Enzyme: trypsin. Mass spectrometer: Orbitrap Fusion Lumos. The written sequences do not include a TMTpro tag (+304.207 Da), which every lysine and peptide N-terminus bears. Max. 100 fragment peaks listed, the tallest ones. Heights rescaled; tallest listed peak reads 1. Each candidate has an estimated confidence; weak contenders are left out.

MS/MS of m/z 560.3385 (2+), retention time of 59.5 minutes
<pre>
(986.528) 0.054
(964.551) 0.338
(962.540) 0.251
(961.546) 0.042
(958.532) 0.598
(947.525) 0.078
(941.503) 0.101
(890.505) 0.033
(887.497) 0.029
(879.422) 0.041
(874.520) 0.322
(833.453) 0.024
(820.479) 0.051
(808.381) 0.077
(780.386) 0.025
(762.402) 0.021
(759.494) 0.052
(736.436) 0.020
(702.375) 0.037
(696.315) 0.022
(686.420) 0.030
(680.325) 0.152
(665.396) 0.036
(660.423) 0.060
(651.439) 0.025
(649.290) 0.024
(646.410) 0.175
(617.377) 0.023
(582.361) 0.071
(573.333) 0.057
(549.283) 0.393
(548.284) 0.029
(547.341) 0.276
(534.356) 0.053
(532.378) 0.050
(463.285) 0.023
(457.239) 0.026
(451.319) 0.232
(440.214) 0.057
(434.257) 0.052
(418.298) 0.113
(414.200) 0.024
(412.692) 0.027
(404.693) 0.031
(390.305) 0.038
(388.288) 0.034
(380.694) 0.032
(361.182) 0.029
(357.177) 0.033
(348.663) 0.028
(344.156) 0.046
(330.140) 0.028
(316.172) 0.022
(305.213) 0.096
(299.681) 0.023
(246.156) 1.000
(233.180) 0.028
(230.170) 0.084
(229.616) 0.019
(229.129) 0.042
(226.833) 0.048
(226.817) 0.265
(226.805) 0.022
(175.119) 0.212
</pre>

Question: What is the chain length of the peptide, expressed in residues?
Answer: It contains 7 residues.

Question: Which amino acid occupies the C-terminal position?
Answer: Arginine, written R.

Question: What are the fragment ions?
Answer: 175.12 (y1), 246.16 (y2), 361.18 (y3), 573.33 (y5), 702.38 (y6), 418.30 (b1), 547.34 (b2), 646.41 (b3), 759.49 (b4), 874.52 (b5), 229.13 (y2-NH3), 344.16 (y3-NH3), 457.24 (y4-NH3), 390.31 (a1), 305.21 (cleaved tag)

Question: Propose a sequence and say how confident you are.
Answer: LEVIDAR
How sure: almost certain, 98%

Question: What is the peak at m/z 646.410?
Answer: Ion: b3. m/z: 646.410. Corresponds to the first 3 residues (LEV), charge 1+.

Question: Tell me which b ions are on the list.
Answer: b1, b2, b3, b4 and b5.